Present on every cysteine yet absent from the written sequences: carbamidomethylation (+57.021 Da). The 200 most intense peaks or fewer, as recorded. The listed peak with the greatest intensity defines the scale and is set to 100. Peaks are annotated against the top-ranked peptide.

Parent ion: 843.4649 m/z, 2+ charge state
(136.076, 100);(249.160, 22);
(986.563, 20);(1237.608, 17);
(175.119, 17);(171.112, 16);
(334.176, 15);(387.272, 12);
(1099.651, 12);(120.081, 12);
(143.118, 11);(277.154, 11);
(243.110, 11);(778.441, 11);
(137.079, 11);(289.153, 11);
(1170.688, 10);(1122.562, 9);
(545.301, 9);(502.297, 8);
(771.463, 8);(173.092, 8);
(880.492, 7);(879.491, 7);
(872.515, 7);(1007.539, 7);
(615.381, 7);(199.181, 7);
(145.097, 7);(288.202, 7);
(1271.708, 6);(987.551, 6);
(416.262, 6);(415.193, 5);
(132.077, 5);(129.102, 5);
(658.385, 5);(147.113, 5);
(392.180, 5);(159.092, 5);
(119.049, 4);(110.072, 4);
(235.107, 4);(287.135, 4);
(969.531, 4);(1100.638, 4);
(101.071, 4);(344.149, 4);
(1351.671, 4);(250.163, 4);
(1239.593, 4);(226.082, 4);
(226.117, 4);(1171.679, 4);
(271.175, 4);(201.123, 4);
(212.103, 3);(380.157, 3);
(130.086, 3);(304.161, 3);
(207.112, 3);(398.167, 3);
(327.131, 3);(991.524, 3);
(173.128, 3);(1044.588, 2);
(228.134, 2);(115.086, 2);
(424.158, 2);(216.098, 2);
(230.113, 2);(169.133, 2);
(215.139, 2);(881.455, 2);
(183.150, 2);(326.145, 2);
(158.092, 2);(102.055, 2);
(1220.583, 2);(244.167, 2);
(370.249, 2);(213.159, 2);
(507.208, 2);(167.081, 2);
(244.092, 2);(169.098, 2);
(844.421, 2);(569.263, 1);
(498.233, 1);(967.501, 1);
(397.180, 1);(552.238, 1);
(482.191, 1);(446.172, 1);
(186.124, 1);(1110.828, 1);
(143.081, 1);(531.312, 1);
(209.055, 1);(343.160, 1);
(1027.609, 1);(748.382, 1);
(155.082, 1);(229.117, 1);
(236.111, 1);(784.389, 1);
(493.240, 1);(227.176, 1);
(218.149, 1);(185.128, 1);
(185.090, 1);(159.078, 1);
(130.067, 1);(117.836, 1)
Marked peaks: immonium Q at 101.071, immonium E at 102.055, a(2) at 145.097, b(2)-H2O at 155.082, y(1)-NH3 at 158.092, b(2) at 173.092, y(1) at 175.119, y(2)-NH3 at 271.175, b(3) at 287.135, y(2) at 288.202, b(4)-H2O at 397.180, b(4)-NH3 at 398.167, b(4) at 415.193, y(3) at 416.262, b(5)-H2O at 498.233, y(4) at 545.301, b(6)-H2O at 569.263, y(5) at 658.385, y(6) at 771.463, y(7) at 872.515, y(8)-NH3 at 969.531, y(8) at 986.563, y(9) at 1099.651, y(10) at 1170.688, y(11) at 1271.708
Candidates:
* TANQTAINTLIEQLR [0.99]
Mods: none
Formula: C71H124N22O25
Mass error: +2.6 ppm
Backbone bonds with an ion: 13 of 14
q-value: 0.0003
Order not shown by the fragments: T1-A2

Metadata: Peptides were generated by digestion with trypsin. MS/MS acquired on Q Exactive. Note that fragments of known charge are reported as if singly charged.